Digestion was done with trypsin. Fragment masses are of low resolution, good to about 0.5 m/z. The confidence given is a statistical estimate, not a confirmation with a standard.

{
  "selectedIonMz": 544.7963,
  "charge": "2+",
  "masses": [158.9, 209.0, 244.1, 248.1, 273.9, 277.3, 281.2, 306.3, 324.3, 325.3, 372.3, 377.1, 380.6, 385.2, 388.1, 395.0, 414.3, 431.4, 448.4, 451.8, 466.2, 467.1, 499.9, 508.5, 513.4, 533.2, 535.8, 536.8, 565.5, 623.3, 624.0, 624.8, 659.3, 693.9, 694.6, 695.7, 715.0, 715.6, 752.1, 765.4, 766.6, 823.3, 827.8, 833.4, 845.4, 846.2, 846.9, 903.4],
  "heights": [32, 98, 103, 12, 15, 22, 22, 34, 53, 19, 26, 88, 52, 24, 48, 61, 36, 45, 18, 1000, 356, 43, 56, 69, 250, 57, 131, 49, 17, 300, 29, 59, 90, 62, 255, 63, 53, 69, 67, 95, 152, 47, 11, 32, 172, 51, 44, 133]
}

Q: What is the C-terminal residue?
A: It is lysine (K).

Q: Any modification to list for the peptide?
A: None.

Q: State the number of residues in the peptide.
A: Length: 11 residues.

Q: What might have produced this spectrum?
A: SVHAAPNPAPK [0.99]

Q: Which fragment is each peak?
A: 244.1 = y2+, 306.3 = b3-H2O+, 377.1 = b4-H2O+, 451.8 = y9++, 466.2 = b5+, 467.1 = b5+ 13C, 535.8 = p-H2O++, 623.3 = y6+, 659.3 = b7-H2O+, 765.4 = y8+, 845.4 = b9+

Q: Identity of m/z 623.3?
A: The signal at m/z 623.3 corresponds to y6+, namely the last 6 residues (PNPAPK), charge 1+.

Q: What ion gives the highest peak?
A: Identity of m/z 451.8: y9++ - the last 9 residues (HAAPNPAPK), charge 2+.

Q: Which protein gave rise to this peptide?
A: Cordon-bleu protein-like 1 (COBLL1, Q53SF7), residues 887 to 897.